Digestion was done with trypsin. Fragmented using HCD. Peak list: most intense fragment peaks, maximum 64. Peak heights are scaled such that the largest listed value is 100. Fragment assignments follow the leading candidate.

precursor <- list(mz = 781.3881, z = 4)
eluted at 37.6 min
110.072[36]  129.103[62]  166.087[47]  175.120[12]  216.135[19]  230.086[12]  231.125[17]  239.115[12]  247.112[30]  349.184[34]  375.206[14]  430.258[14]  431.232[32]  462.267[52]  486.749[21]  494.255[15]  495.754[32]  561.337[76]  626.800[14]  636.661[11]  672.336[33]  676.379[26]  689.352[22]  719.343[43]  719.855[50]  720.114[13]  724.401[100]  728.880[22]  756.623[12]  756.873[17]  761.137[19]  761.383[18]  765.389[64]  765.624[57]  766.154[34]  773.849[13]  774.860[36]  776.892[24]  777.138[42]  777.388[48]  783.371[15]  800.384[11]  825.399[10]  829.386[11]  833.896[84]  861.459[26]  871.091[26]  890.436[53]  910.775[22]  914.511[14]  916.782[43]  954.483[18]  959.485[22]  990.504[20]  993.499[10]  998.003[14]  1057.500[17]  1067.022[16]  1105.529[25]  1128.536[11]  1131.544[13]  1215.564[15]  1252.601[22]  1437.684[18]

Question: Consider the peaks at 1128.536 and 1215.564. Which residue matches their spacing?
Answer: gap=87.028; residue=serine (S); residue mass=87.032

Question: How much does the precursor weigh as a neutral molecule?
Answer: That works out to 3121.523 Da: (m/z − 1.00728) × 4.

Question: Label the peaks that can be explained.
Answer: y1+ 175.120 | y3+ 349.184 | y4+ 462.267 | y5+ 561.337 | y6+ 724.401 | y7+ 861.459 | y7++ 431.232 | y8+ 990.504 | y8++ 495.754 | y9+ 1105.529 | y10+ 1252.601 | y10++ 626.800 | y12+ 1437.684 | y12++ 719.343 | y13++ 783.371 | y14++ 833.896 | y15++ 890.436 | y16++ 954.483 | y16+++ 636.661 | y17++ 998.003 | y18+++ 689.352 | y20+++ 765.389 | y23+++ 871.091 | y24+++ 916.782 | y25+++ 959.485 | y26++++ 756.623 | b2+ 247.112 | b3+ 375.206 | b7+ 829.386 | b9+ 1057.500 | b10+ 1128.536 | b11+ 1215.564 | b12++ 672.336 | b13++ 728.880 | b19++ 1067.022 | b20++ 1131.544 | b21+++ 800.384 | y8-H2O++ 486.749 | y13-NH3++ 774.860 | b4-H2O+ 494.255 | b9-CH4SO+ 993.499 | precursor-H2O++++ 776.892 | precursor-NH3++++ 777.138 | int. SK 216.135 | int. HT 239.115 | imm. H 110.072 | y26++++ isotope 756.873 | precursor-NH3++++ isotope 777.388

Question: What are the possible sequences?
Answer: VM(+15.99)KHTTDLDASKITQGQFDEHYVLSSR
Certainty: secure